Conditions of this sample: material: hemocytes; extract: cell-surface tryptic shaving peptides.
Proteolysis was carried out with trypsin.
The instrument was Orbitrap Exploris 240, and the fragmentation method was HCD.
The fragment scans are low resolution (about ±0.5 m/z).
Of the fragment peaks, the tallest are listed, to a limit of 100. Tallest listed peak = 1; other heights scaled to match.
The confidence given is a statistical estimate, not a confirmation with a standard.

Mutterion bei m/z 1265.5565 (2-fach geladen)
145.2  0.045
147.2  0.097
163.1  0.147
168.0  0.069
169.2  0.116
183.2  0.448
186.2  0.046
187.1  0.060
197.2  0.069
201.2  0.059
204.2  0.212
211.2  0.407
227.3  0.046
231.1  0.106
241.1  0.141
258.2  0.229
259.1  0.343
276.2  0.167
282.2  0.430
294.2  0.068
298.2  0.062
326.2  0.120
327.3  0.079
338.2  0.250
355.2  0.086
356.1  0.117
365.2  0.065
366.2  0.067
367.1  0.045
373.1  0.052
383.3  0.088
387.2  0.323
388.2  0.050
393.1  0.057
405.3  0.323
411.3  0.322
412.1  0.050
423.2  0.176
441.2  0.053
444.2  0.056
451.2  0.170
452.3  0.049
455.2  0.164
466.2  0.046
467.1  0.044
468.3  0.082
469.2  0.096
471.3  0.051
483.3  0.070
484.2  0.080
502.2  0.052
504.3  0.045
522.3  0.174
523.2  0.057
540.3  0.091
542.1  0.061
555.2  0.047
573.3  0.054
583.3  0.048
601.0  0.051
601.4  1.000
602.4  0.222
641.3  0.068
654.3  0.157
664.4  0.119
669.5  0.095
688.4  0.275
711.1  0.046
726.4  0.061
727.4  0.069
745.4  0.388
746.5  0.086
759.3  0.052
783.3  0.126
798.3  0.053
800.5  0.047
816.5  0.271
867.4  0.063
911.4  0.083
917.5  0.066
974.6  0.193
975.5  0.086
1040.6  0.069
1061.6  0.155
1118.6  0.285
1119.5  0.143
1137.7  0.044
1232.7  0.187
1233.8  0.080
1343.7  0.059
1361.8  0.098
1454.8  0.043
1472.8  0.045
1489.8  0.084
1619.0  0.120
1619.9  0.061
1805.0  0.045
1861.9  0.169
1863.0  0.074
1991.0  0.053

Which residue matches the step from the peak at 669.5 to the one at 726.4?
gap=56.9; residue=glycine (G); residue mass=57.0

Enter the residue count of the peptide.
It has 25 residues.

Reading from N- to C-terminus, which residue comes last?
K (lysine).

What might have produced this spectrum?
EEPLAEGGEEQENGSGTAGSPVEEK [very high, 99%]

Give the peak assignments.
- y1, 147.2
- a2, 231.1
- b2-H2O, 241.1
- y2-H2O, 258.2
- b2, 259.1
- y2, 276.2
- b3-H2O, 338.2
- b3, 356.1
- y3-H2O, 387.2
- y3, 405.3
- b4-H2O, 451.2
- b4-H2O isotope, 452.3
- b4, 469.2
- y4, 504.3
- b5-H2O, 522.3
- b5-H2O isotope, 523.2
- b5, 540.3
- y5, 601.4
- y5 isotope, 602.4
- b6, 669.5
- y6, 688.4
- b7, 726.4
- y7-H2O, 727.4
- y7, 745.4
- y7 isotope, 746.5
- b8, 783.3
- y8, 816.5
- y9, 917.5
- y10, 974.6
- y10 isotope, 975.5
- y11, 1061.6
- y12, 1118.6
- y12 isotope, 1119.5
- y13, 1232.7
- y13 isotope, 1233.8
- y14-H2O, 1343.7
- y14, 1361.8
- y15-NH3, 1472.8
- y15, 1489.8
- y16, 1619.0
- y16 isotope, 1619.9
- y19, 1861.9
- y19 isotope, 1863.0
- y20, 1991.0